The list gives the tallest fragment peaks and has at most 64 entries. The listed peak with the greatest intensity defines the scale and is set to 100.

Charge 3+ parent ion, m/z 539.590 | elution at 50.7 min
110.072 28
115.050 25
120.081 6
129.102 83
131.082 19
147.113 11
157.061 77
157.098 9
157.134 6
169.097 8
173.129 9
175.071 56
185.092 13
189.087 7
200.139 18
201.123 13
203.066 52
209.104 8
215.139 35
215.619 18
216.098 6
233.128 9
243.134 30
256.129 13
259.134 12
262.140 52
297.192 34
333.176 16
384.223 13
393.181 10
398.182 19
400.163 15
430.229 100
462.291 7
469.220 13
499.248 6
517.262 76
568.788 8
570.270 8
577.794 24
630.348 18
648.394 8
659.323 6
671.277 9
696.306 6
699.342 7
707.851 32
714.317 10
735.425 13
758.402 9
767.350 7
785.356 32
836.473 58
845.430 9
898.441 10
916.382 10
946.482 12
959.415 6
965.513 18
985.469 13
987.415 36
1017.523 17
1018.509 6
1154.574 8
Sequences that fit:
- SDPYHATSGALSPAKD, probability 99%
Modified residues: none
Chemical formula: C69H105N19O26
Calculated monoisotopic mass: 1615.7478 Da
Explained intensity: 61%
Cleavages seen: 13 of 15
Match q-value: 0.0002
Source protein: Gap junction alpha-1 protein (GJA1, P17302)
Residues: 244-259
Protein's organism: Homo sapiens
Precursor neutral mass: 1615.748 Da
Order taken from the database: S1-D2, K15-D16
Labelled peaks:
  430.229 y4
  517.262 y5
  175.071 a2
  262.140 y2
  203.066 b2
  987.415 b10
  297.192 int. PAK
  707.851 y14++
  110.072 immonium H
  577.794 y12++
  398.182 int. PYH
  630.348 y6
  200.139 int. AK
  215.619 y4++
  1017.523 y11
  333.176 y3
  256.129 int. SPA
  185.092 int. SP
  384.223 int. SPAK
  469.220 int. PYHA
  201.123 int. LS
  259.134 y5++
  946.482 y10
  916.382 b9
  157.098 int. SP-CO
  758.402 y8
  173.129 int. LS-CO
  671.277 b6
  845.430 y9
  209.104 int. HA
  169.097 int. PA
  1154.574 y12
  568.788 y12-H2O++
  570.270 int. PYHAT
  699.342 y14-NH3++
  189.087 int. TS
  659.323 y13++
  959.415 a10
  216.098 int. SGA
  499.248 y5-H2O

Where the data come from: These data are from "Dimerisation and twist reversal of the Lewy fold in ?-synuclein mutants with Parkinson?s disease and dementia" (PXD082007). Derived from Homo sapiens. The sample: material: brain; extract: sarkosyl-insoluble fraction; method: label-free LC-MS/MS, Q Exactive Plus. The protease used was trypsin. Spectra were acquired by HCD fragmentation.